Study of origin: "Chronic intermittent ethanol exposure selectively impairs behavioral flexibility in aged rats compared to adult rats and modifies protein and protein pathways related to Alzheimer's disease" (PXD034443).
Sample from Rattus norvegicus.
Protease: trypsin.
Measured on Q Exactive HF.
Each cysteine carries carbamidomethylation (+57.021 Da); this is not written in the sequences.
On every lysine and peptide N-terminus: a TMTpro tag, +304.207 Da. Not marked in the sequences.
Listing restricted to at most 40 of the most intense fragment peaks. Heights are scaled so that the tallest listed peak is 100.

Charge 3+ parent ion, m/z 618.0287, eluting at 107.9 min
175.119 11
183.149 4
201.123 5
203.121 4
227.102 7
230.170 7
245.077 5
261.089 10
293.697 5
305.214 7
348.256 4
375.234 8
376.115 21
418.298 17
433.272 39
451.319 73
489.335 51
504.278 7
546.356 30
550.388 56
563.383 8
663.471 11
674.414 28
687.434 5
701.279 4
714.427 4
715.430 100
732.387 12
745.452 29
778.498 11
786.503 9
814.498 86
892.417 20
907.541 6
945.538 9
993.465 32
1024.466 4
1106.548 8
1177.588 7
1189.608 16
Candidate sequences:
#1 LAPEVMEDLVK	99%
Modified residues: only the fixed ones
Elemental formula: C71[13C]14H144N14[15N]4O24S
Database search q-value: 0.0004
Neutral mass: 1851.064 Da
Residues the ladder does not order: P3-E4
Interpreted peaks:
175.119 11 ?
183.149 4 ?
201.123 5 ?
203.121 4 ?
227.102 7 internal PE
230.170 7 ?
245.077 5 internal ED
261.089 10 internal ME
293.697 5 ?
305.214 7 whole tag
348.256 4 ?
375.234 8 ?
376.115 21 internal MED
418.298 17 b1
433.272 39 ?
451.319 73 y1
489.335 51 b2
504.278 7 ?
546.356 30 ?
550.388 56 y2
563.383 8 ?
663.471 11 y3
674.414 28 ?
687.434 5 a4
701.279 4 internal PEVMED
714.427 4 ?
715.430 100 b4
732.387 12 ?
745.452 29 ?
778.498 11 y4
786.503 9 a5
814.498 86 b5
892.417 20 ?
907.541 6 y5
945.538 9 b6
993.465 32 ?
1024.466 4 ?
1106.548 8 ?
1177.588 7 ?
1189.608 16 b8
Apparently also in the isolation window: QLQALTCDLESLR, charge 3, m/z 617.67; its peaks: y1 175.119, y3 375.234, y4 504.278, b2 546.356, b3 674.414, y6 732.387, b4 745.452, y7 892.417, y8 993.465, y9 1106.548, y10 1177.588